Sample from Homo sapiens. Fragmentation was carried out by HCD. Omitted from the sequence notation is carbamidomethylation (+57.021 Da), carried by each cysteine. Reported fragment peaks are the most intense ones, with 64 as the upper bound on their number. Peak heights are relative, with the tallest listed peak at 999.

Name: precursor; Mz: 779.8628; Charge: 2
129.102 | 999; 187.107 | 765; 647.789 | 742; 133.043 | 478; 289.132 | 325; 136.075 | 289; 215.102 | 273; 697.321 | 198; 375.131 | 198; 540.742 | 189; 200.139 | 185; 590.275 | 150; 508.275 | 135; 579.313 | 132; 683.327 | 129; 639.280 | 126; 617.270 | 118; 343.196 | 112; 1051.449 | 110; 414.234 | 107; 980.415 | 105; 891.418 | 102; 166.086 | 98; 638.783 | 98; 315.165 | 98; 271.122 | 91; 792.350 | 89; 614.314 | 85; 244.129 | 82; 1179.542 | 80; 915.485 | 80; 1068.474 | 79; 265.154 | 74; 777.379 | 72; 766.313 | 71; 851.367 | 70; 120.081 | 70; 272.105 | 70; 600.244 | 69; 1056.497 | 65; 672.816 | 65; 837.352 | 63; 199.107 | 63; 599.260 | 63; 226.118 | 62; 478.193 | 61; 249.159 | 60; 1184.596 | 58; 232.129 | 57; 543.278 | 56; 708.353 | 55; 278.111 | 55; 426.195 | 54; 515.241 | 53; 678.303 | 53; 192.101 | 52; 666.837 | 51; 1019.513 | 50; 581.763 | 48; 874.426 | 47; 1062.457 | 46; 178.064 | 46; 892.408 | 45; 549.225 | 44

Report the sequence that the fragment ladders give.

At charge 2+, a precursor m/z of 779.8628 gives a neutral mass of 1557.711 Da.

y series, C-terminal end first, starting from the mass of water plus a proton (19.018):
y1 166.086: +147.068 = F
y2 265.154: +99.068 = V
y4 508.275: +243.121 = maybe D + K, or R + S; order not shown
y5 579.313: +71.038 = A
y6 708.353: +129.040 = E
y 1056.497: +348.144 = a gap, left open
y 1184.596: +128.099 = K
Remaining mass between the last y ion and MH+: 374.12 = a gap, left open

b series, N-terminal residue first, counted from a proton (1.007):
b2 215.102: +214.095 = maybe D + V; order not shown
b3 375.131: +160.029 = C(+57.02)
b5 617.270: +242.139 = maybe E + L/I, or K + N; order not shown
b7 851.367: +234.097 = maybe A + Y, or F + S, or H + P; order not shown
b8 980.415: +129.048 = E
b9 1051.449: +71.034 = A
b10 1179.542: +128.093 = K
Step from the last b ion to MH+ less water: 361.17 = a gap, left open

Across the two ladders, b 617.270 to the complement of y 1056.497: 114.04 = N
Across the two ladders, b 1179.542 to the complement of y 265.154: 115.03 = D

So far the sequence reads <214.095>CKN<234.097>EAKDVF, with masses in place of the unread parts.

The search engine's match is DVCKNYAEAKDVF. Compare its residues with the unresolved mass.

The gap of 214.095 is DV, calculated 214.095.
The gap of 234.097 is YA, calculated 234.100.
Calculated mass 1557.713 Da; observed 1557.711 Da.

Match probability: 99%
Ions assigned: {"imm F": 120.081, "imm C(cam)": 133.043, "imm Y": 136.075, "y_1": 166.086, "a_2": 187.107, "AK internal": 200.139, "b_2": 215.102, "KD internal": 244.129, "y_2": 265.154, "NY internal": 278.111, "CK internal": 289.132, "AKD internal": 315.165, "KDV internal": 343.196, "b_3": 375.131, "AKDV internal": 414.234, "NYAE internal": 478.193, "y_4": 508.275, "y_5": 579.313, "b_10-NH3++": 581.763, "b_10++": 590.275, "b_5-H2O": 599.260, "b_5-NH3": 600.244, "b_5": 617.270, "b_11-H2O++": 638.783, "b_11-NH3++": 639.280, "b_11++": 647.789, "y_11++": 672.816, "b_12++": 697.321, "y_6": 708.353, "b_7": 851.367, "b_8": 980.415, "b_9": 1051.449, "y_9": 1056.497, "b_10": 1179.542, "y_10": 1184.596}